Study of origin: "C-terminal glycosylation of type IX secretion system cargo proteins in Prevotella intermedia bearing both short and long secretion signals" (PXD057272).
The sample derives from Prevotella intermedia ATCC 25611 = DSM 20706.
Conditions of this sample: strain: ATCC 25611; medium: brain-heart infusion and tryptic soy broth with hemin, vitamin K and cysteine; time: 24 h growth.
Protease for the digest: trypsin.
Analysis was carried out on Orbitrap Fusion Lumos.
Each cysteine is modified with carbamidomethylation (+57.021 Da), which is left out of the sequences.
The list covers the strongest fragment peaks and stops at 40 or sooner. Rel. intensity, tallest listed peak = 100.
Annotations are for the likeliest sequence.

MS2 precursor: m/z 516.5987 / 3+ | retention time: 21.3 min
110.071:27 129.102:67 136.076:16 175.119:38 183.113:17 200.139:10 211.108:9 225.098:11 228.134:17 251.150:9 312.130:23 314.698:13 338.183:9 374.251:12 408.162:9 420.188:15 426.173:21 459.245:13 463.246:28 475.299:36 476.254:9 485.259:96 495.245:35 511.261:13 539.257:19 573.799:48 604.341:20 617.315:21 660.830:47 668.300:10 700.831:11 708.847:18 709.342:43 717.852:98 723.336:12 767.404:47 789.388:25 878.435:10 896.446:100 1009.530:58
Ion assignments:
175.119 → y1
374.251 → y3
475.299 → y4
604.341 → y5
767.404 → y6
896.446 → y7
1009.530 → y8
573.799 → y9²⁺
617.315 → y10²⁺
660.830 → y11²⁺
717.852 → y12²⁺
228.134 → b2
539.257 → b5
878.435 → y7-H2O
708.847 → y12-H2O²⁺
709.342 → y12-NH3²⁺
211.108 → b2-NH3
200.139 → a2
511.261 → a5
225.098 → int. SH
251.150 → int. HI
312.130 → int. SSH
338.183 → int. SHI
426.173 → int. NSSH
110.071 → imm H
136.076 → imm Y
Candidate peptides: {"INSSHIEYETAKR": 0.99}
Mods: none
Calculated monoisotopic mass: 1546.7740 Da
Precursor error: +0.2 ppm
Share of listed intensity explained: 68%
Cleavages seen: 11 of 12
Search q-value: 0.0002
Protein: Elongation factor Tu (tuf, A0A2A6EK37)
Protein's organism: Prevotella intermedia
Neutral mass: 1546.774 Da
Termini: one end was not made by the enzyme